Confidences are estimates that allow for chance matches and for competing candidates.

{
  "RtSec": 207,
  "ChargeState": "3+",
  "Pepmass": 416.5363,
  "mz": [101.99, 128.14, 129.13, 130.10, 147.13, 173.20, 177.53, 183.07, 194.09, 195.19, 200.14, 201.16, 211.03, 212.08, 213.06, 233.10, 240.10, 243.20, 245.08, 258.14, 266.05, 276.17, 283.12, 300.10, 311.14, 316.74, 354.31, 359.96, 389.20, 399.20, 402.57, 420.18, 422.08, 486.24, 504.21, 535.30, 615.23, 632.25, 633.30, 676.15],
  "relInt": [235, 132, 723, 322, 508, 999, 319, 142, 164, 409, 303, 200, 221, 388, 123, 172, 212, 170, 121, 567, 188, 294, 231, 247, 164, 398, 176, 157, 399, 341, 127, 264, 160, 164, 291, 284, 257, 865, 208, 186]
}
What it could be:
- VQC(+57.02)VQEVEEK | probable
Mods: carbamidomethylation on C3
Intensity explained: 21%
Precursor neutral mass: 1246.587 Da
Ions assigned: 129.13 y1-H2O, 147.13 y1, 200.14 a2, 276.17 y2, 486.24 y4-H2O, 504.21 y4, 615.23 b5

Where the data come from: Enzymatic digestion was performed using trypsin. Instrument of acquisition: Orbitrap Fusion Lumos. Fragment tolerance: 0.5 m/z.